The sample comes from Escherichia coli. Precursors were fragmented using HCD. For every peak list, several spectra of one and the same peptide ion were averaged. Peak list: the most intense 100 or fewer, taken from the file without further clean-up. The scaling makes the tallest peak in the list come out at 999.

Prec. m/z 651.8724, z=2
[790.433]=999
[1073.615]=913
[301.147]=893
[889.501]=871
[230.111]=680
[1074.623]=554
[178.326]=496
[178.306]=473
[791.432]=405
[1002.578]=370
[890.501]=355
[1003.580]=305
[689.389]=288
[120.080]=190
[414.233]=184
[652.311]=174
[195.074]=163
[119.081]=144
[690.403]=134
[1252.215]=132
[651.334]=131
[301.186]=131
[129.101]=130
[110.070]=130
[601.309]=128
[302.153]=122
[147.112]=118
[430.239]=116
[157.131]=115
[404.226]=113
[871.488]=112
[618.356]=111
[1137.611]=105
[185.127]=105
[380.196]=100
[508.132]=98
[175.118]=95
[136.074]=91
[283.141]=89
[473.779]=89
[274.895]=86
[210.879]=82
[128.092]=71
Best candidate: TQALVTATLGTAR 0.99
Intensity explained: 71%; Source protein: Polyribonucleotide nucleotidyltransferase (pnp, P05055); Position in protein: 348-360; Protein's organism: Escherichia coli; Order not shown by the fragments: T1-Q2, T8-L9, G10-A12
Marked peaks: {"157.13": "internal AL-CO", "175.12": "y1", "185.13": "internal AL", "230.11": "b2", "283.14": "b3-H2O", "301.15": "b3", "302.15": "b3 iso1", "404.23": "y4", "414.23": "b4", "601.31": "y6-NH3", "618.36": "y6", "689.39": "y7", "690.40": "y7 iso1", "790.43": "y8", "791.43": "y8 iso1", "871.49": "y9-H2O", "889.50": "y9", "890.50": "y9 iso1", "1002.58": "y10", "1003.58": "y10 iso1", "1073.62": "y11", "1074.62": "y11 iso1"}